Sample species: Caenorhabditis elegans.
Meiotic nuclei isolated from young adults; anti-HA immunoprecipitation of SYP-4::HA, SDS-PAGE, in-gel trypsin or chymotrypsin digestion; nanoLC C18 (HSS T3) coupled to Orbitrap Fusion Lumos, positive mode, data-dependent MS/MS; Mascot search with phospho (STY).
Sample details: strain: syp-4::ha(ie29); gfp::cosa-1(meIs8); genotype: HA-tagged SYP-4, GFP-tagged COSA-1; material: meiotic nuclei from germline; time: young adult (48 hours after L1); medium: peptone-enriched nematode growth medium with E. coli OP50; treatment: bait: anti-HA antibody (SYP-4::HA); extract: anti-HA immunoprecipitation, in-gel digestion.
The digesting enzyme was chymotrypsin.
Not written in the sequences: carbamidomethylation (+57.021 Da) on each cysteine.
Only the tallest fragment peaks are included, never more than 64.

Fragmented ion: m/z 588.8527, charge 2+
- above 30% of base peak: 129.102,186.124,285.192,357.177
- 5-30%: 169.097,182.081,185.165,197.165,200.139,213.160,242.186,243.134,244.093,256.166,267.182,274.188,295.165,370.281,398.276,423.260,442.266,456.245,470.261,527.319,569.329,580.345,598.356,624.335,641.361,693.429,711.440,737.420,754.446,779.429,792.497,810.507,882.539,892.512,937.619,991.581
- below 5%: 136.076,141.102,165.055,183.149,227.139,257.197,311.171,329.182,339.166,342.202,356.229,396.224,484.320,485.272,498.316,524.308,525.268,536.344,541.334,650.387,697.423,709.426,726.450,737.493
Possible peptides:
#1 GKVIENIKLY | 0.99
Precursor error: -0.5 ppm; Intensity explained: 61%; Organism: Caenorhabditis elegans; Neutral mass: 1175.691 Da; Stretches of unproven order: G1-K2
Peaks accounted for: 182.081 (y1), 295.165 (y2), 423.260 (y3), 536.344 (y4), 650.387 (y5), 779.429 (y6), 892.512 (y7), 991.581 (y8), 186.124 (b2), 285.192 (b3), 398.276 (b4), 527.319 (b5), 641.361 (b6), 754.446 (b7), 882.539 (b8), 498.316 (b9++), 169.097 (b2-NH3), 267.182 (b3-H2O), 624.335 (b6-NH3), 737.420 (b7-NH3), 257.197 (a3), 370.281 (a4), 726.450 (a7), 580.345 (prec-NH3++), 185.165 (int(VI-CO)), 213.160 (int(VI)), 242.186 (int(IK)), 243.134 (int(IE)), 244.093 (int(EN)), 339.166 (int(IEN-H2O)), 342.202 (int(VIE)), 356.229 (int(NIK)), 357.177 (int(IEN)), 456.245 (int(VIEN)), 470.261 (int(IENI)), 485.272 (int(ENIK)), 136.076 (immonium Y)